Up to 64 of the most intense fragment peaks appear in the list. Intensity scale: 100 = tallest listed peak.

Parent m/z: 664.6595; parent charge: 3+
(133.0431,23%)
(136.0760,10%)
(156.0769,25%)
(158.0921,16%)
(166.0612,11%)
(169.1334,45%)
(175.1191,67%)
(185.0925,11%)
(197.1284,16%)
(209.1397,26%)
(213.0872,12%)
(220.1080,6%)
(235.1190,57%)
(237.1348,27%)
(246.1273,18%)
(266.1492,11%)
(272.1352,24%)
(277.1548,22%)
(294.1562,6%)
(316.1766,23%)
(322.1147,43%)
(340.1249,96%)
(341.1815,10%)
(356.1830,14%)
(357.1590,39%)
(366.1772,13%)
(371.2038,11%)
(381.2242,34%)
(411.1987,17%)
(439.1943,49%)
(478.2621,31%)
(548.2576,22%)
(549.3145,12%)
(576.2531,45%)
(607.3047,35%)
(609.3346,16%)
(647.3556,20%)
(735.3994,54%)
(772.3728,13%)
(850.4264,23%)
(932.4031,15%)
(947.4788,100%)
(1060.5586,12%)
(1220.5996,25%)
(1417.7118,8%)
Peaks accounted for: y1 +R 175.12 | y4 +TTT 478.26 | y5 +E 607.30 | y6 +K 735.40 | y7 +D 850.43 | y8 +P 947.48 | y9 +L 1060.56 | y10 +C[+57.0215] 1220.60 | b3 +SDH 340.12 | b4 +V 439.19 | b5 +H 576.25 | b7 +PV 772.37 | b8 +C[+57.0215] 932.40 | y1-NH3 158.09 | b3-H2O 322.11 | a4 411.20 | a5 548.26 | internal PV-CO 169.13 | internal PD-CO 185.09 | internal PV 197.13 | internal HV-CO 209.14 | internal PD 213.09 | internal HP 235.12 | internal HV 237.13 | internal PDK 341.18 | internal PVC[+57.0215] 357.16 | imm(C(cam)) 133.04
Top candidate: SDHVHPVC[+57.0215]LPDKETTTR (prob. 0.99)
Modifications: carbamidomethylation on C8 | Chemical formula: C83H134N26O29S | Calculated mass: 1990.9531 Da | Share of listed intensity explained: 77% | Source protein: Prothrombin (F2, F7BFJ1) | Organism: Equus caballus | Observed mass: 1990.957 Da | Peptide ends: one end was not made by the enzyme

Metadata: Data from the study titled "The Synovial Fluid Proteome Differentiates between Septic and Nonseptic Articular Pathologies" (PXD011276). The sample was taken from Equus caballus. The digest was prepared with trypsin. Acquisition was done on Q Exactive.